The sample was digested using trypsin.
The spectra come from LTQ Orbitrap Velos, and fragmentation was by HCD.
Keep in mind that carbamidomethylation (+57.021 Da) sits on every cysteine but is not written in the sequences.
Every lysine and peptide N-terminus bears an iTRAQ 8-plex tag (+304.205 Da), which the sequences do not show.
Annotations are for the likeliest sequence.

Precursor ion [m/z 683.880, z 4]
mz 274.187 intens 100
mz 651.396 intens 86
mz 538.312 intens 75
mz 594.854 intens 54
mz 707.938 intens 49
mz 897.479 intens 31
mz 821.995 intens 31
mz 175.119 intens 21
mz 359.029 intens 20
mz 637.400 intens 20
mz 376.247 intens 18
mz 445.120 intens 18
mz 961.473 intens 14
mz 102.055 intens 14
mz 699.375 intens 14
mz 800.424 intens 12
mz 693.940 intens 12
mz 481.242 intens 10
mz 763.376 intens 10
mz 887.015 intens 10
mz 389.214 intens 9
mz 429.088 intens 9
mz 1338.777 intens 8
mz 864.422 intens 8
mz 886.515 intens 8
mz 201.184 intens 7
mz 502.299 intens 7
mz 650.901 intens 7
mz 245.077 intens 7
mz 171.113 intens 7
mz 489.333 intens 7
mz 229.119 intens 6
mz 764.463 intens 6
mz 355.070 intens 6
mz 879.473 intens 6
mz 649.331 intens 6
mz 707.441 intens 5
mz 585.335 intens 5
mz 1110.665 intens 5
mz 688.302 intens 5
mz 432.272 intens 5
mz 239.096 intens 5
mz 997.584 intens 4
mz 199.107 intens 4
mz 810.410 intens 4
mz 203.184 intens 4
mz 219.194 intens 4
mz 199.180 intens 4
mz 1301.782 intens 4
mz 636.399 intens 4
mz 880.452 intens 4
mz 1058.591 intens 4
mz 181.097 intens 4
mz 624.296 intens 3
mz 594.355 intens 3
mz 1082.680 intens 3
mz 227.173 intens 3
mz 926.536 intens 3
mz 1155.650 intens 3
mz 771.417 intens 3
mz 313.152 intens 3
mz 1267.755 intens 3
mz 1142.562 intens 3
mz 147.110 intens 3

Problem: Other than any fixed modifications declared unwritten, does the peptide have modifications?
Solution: Yes, the peptide bears oxidation on M17.

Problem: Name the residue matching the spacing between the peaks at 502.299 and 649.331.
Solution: Here the gap is 147.032, a match for methionine (M) with oxidation with its residue mass of 147.035.

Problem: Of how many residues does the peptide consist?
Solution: Length: 21 residues.

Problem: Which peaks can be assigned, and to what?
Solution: {"y1": 175.12, "y2": 274.19, "y3": 389.21, "y4": 502.30, "y5": 649.33, "y6": 763.38, "y7": 864.42, "y8": 961.47, "y8(2+)": 481.24, "b1": 376.25, "b2": 489.33, "b3": 636.40, "b4": 707.44, "b5(2+)": 432.27, "b7(2+)": 538.31, "b8(2+)": 594.85, "b9": 1301.78, "b9(2+)": 651.40, "b10(2+)": 707.94, "b12(2+)": 822.00, "b13(2+)": 886.52, "y5-CH4SO": 585.34, "y6-CH4SO": 699.38, "y7-CH4SO": 800.42, "y8-CH4SO": 897.48, "b7-NH3": 1058.59, "b14-NH3(2+)": 926.54, "int(PT-CO)": 171.11, "int(PT-H2O)": 181.10, "int(PT)": 199.11, "int(LL-CO)": 199.18, "int(LL)": 227.17, "int(DL)": 229.12, "int(DE)": 245.08, "int(PTN)": 313.15, "int(PTNM[Oxidation]LD)": 688.30, "immonium E": 102.06, "b13(2+) iso1": 887.02}

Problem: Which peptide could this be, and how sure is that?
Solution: ALFARPDLLLLDEPTNM[Oxidation]LDVR
Assignment confidence: high, 99%